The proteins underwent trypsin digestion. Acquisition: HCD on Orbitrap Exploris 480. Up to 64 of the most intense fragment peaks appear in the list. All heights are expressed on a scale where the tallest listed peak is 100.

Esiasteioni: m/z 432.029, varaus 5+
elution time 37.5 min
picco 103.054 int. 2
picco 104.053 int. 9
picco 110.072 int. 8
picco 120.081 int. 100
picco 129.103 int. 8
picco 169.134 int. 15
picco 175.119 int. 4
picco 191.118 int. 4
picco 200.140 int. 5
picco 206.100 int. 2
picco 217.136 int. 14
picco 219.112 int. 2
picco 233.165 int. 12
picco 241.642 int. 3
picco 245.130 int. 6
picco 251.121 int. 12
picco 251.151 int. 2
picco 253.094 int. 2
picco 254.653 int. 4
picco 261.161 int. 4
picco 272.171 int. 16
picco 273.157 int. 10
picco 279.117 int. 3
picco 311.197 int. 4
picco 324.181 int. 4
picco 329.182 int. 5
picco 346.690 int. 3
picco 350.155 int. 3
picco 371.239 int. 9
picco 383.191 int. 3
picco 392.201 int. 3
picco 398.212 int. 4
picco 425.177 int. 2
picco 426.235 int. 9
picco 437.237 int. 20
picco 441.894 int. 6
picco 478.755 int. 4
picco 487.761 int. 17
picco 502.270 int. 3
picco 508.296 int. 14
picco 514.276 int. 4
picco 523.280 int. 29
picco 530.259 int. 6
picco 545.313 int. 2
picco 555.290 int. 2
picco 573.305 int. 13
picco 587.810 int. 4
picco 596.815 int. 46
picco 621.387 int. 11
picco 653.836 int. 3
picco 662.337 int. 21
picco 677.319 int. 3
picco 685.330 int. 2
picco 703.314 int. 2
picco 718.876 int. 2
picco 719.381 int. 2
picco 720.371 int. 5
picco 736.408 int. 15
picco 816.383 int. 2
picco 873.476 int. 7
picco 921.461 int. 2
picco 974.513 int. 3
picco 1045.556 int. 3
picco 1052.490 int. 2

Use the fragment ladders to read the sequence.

The precursor appears at m/z 432.029 with charge 5+; its neutral mass is 2155.109 Da.

y ladder as read from the C-terminus, with water plus a proton (19.018) as the base:
y1 175.119: +156.101 = R
y2 272.171: +97.052 = P
y3 371.239: +99.068 = V
y4 508.296: +137.057 = H
y5 621.387: +113.091 = L/I
y6 736.408: +115.021 = D
y7 873.476: +137.068 = H
y8 974.513: +101.037 = T
y9 1045.556: +71.043 = A
Interval from the last y ion to the full peptide (MH+): 1110.56 = an unread stretch

Starting from a proton (1.007), the b series reads from the N-terminus:
b2 200.140: +199.133 = possibly A + K
b3 329.182: +129.042 = E
b4 426.235: +97.053 = P
b5 573.305: +147.070 = F
b6 720.371: +147.066 = F

The complement of y 1045.556 lies 391.20 from b 720.371: an unread stretch

Partial sequence: <gap 199.133>EPFF<gap 391.20>ATHDLHVPR. Each L may be isoleucine.

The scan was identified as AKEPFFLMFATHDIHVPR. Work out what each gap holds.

The gap of 199.133 is AK, calculated 199.132.
The gap of 391.20 is LMF, calculated 391.193.
Whole peptide: calculated 2155.104 Da, measured 2155.109.

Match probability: 99%
Interpreted peaks:
104.053  imm(M)
110.072  imm(H)
120.081  imm(F)
175.119  y1+
191.118  int. FA-CO
200.140  b2+
219.112  int. FA
233.165  int. FL-CO
245.130  int. PF
251.121  int. MF-CO
251.151  int. IH
253.094  int. HD
254.653  y4++
261.161  int. FL
272.171  y2+
279.117  int. MF
311.197  y5++
329.182  b3+
350.155  int. MFA
371.239  y3+
392.201  y16^5
398.212  y10+++
425.177  int. ATHD
426.235  b4+
437.237  y7++
441.894  y11+++
478.755  y8-H2O++
487.761  y8++
502.270  int. KEPF
508.296  y4+
514.276  y9-H2O++
523.280  y9++
555.290  b5-H2O+
573.305  b5+
587.810  y10-H2O++
596.815  y10++
621.387  y5+
662.337  y11++
718.876  y12++
719.381  y6-NH3+
720.371  b6+
736.408  y6+
873.476  y7+
974.513  y8+
1045.556  y9+